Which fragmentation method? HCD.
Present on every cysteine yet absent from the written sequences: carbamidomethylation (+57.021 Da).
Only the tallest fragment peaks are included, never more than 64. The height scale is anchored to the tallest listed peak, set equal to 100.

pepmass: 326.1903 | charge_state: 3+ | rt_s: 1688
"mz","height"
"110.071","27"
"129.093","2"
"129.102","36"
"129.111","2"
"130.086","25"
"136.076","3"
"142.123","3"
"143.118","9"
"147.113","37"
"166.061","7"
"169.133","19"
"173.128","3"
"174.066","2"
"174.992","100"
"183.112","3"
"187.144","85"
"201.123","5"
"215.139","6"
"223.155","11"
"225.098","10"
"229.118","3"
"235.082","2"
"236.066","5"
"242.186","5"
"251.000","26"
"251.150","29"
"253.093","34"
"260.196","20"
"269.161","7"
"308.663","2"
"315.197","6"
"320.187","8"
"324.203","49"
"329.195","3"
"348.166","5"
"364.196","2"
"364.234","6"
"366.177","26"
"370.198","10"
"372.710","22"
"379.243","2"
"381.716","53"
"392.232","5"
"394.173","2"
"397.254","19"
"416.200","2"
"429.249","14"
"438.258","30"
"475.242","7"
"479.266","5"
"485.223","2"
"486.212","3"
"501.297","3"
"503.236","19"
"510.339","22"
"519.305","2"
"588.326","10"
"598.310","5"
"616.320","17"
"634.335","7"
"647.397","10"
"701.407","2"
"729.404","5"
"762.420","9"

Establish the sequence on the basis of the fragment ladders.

The 3+ precursor ion, m/z 326.1903, has neutral mass 975.549 Da.

y series read C-terminus first; origin at water plus a proton (19.018):
y1 147.113: +128.095 = K
y2 260.196: +113.083 = L/I
y3 397.254: +137.058 = H
y4 510.339: +113.085 = L/I
y5 647.397: +137.058 = H
y6 762.420: +115.023 = D
Beyond the last y ion, up to the whole peptide (MH+): 214.14 = perhaps L/I + T (order unknown)

Sequence with mass gaps: <214.14>DHLHLK. I and L are not distinguished.

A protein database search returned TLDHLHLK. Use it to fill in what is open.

The gap of 214.14 is TL, calculated 214.132.
Its calculated mass is 975.550 Da, and the precursor gives 975.549.

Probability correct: 0.99
Annotation:
m/z 110.071: imm H
m/z 129.102: y1-H2O
m/z 130.086: y1-NH3
m/z 147.113: y1
m/z 187.144: a2
m/z 201.123: internal-LD-CO
m/z 215.139: b2
m/z 223.155: internal-HL-CO
m/z 225.098: internal-DH-CO
m/z 229.118: internal-LD
m/z 242.186: y2-H2O
m/z 251.150: internal-HL
m/z 253.093: internal-DH
m/z 260.196: y2
m/z 320.187: prec-H2O³⁺
m/z 324.203: y5²⁺
m/z 364.234: internal-LHL
m/z 366.177: internal-LDH
m/z 372.710: y6-H2O²⁺
m/z 379.243: y3-H2O
m/z 381.716: y6²⁺
m/z 397.254: y3
m/z 429.249: y7-H2O²⁺
m/z 438.258: y7²⁺
m/z 503.236: internal-DHLH
m/z 510.339: y4
m/z 647.397: y5
m/z 762.420: y6